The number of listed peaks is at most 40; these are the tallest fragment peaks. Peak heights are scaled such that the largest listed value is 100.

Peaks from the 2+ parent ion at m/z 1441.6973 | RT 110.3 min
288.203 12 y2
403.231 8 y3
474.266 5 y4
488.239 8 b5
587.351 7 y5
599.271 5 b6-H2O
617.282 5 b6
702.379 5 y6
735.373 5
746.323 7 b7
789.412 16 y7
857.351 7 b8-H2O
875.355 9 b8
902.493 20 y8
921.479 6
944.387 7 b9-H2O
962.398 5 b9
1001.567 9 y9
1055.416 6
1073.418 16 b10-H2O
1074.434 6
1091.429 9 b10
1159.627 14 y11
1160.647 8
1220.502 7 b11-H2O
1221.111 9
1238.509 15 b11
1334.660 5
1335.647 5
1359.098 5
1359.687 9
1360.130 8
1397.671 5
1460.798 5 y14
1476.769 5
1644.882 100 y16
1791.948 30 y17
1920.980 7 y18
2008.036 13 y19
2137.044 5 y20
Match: DSTLAEEESEFPSTSISAVLSDLADLR
Match probability: 0.99
Mods: none | Molecular formula: C122H196N30O50 | Monoisotopic mass: 2881.3717 Da | Precursor error: +2.9 ppm | Explained intensity: 81% | Source protein: Ubiquitin carboxyl-terminal hydrolase 34 (USP34, Q70CQ2) | Location: 3458-3484 | Order not fixed by the main ion series: D1-A5, P12-S13, T14-I16, S17-A18, L26-R27

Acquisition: Derived from Homo sapiens. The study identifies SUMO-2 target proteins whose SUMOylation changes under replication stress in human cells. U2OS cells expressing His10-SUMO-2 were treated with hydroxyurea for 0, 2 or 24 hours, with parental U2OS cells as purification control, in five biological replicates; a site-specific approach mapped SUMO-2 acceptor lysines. Recorded for this sample: strain: U2OS; extract: His10-SUMO-2 conjugate purification (denaturing). Protein cleavage by trypsin. Fragmentation used: HCD.